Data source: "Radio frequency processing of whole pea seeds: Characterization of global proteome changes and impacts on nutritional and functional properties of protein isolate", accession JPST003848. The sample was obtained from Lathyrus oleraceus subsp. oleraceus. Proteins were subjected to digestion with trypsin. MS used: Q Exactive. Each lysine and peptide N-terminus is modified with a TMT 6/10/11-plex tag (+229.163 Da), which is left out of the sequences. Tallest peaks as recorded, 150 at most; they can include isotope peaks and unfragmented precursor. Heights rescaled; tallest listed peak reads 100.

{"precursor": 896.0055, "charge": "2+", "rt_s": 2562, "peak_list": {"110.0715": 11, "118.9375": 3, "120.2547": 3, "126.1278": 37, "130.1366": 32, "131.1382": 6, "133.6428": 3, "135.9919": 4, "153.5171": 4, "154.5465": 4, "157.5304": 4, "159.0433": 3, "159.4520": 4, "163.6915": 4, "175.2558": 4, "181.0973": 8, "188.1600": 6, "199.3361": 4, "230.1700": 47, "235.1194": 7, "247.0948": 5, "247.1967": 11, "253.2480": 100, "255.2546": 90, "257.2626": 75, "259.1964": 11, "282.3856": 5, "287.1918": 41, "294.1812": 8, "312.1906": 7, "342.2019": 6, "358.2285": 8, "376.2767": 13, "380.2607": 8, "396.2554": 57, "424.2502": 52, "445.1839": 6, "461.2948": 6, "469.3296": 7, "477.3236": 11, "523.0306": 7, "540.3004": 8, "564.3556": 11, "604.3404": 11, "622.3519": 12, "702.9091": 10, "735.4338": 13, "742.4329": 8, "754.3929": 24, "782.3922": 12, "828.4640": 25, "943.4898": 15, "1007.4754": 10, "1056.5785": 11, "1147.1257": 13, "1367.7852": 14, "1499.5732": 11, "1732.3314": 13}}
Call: GHPTLIDYTSTK (0.99)
Theoretical neutral mass: 1789.9980 Da; Explained intensity: 47%; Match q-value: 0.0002; From protein: NADPH-dependent aldehyde reductase 1 (KIW84_030484, A0A9D4XPH4); Species: Pisum sativum; Neutral mass: 1789.996 Da; Order not fixed by the main ion series: P3-T4, Y8-T9
Annotation: imm. H (110.0715), reporter ion (126.1278), reporter ion (130.1366), reporter ion (131.1382), tag ion (230.1700), a1 (259.1964), b1 (287.1918), internal-PTL-H2O (294.1812), internal-PTL (312.1906), internal-LID (342.2019), y1 (376.2767), a2 (396.2554), b2 (424.2502), y2 (477.3236), internal-PTLID (540.3004), y3 (564.3556), b4-H2O (604.3404), b4 (622.3519), b5 (735.4338), y5 (828.4640), y6 (943.4898), y7 (1056.5785)